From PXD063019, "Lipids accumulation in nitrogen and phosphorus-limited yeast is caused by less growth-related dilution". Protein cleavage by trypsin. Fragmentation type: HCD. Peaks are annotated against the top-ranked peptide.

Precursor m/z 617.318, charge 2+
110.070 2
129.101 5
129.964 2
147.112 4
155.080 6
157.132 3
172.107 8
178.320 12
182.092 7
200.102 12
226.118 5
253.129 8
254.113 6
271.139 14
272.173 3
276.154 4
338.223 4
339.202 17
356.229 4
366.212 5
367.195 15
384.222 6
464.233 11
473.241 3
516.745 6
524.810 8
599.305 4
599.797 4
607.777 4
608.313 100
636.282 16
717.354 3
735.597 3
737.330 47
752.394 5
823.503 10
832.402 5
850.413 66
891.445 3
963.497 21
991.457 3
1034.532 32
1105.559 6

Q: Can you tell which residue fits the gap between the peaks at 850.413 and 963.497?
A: The gap equals 113.084 and corresponds to leucine or isoleucine (L/I), which has a residue mass of 113.084.

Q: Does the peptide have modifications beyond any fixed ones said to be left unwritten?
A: No reportable modification.

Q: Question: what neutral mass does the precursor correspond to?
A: 1232.621 Da. Working: subtract the proton mass 1.00728 from the m/z, then multiply by 2.

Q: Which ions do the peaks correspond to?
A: 147.112 = y1 +K | 276.154 = y2 +E | 464.233 = y4 +TS | 636.282 = y6 +GD | 737.330 = y7 +T | 850.413 = y8 +L | 963.497 = y9 +I | 1034.532 = y10 +A | 1105.559 = y11 +A | 200.102 = b2 +QA | 271.139 = b3 +A | 384.222 = b4 +I | 129.101 = y1-18 | 832.402 = y8-18 | 473.241 = y9-18(2+) | 182.092 = b2-18 | 253.129 = b3-18 | 254.113 = b3-17 | 366.212 = b4-18 | 367.195 = b4-17 | 752.394 = b8-18 | 172.107 = a2 | 356.229 = a4 | 608.313 = precursor-18(2+)

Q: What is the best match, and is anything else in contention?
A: QAAILTGDTSEK [near certain, 99%]